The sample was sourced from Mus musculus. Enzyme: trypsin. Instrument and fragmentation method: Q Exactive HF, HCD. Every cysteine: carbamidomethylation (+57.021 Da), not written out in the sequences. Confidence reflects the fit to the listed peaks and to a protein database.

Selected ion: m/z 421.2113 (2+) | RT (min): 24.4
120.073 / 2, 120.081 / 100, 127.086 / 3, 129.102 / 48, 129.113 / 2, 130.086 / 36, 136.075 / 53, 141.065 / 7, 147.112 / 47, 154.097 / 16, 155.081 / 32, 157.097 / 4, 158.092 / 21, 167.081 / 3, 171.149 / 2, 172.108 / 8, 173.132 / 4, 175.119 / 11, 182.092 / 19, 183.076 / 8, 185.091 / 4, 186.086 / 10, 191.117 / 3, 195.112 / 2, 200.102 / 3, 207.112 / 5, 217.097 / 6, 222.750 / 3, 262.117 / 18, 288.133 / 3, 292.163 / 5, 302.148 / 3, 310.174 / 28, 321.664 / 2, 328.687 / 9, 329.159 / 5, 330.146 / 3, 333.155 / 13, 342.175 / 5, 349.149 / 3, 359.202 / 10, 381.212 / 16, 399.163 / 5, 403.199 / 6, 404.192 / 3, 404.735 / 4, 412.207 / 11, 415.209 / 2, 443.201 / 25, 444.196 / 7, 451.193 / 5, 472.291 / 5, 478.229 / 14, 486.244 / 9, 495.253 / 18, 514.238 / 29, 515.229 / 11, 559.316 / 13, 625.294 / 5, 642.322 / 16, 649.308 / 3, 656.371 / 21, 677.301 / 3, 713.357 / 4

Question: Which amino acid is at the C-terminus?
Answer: Lysine, symbol K.

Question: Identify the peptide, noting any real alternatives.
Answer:
- QAFNAYK (99%)

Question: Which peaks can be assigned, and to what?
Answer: 120.081 -> immonium F, 129.102 -> y1-H2O, 130.086 -> y1-NH3, 136.075 -> immonium Y, 147.112 -> y1, 158.092 -> NA-CO internal, 172.108 -> a2, 182.092 -> b2-H2O, 183.076 -> b2-NH3, 186.086 -> NA internal, 200.102 -> b2, 262.117 -> FN internal, 292.163 -> y2-H2O, 310.174 -> y2, 321.664 -> y5^2+, 329.159 -> b3-H2O, 330.146 -> b3-NH3, 333.155 -> AFN internal, 349.149 -> NAY internal, 381.212 -> y3, 404.192 -> AFNA internal, 412.207 -> precursor-H2O^2+, 443.201 -> b4-H2O, 478.229 -> y4-NH3, 495.253 -> y4, 514.238 -> b5-H2O, 625.294 -> y5-NH3, 642.322 -> y5, 677.301 -> b6-H2O, 713.357 -> y6

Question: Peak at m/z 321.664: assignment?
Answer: m/z 321.664 is assigned as y5^2+, that is, the last 5 residues (FNAYK), charge 2+.

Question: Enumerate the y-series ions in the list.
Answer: y1, y2, y3, y4, y5 and y6.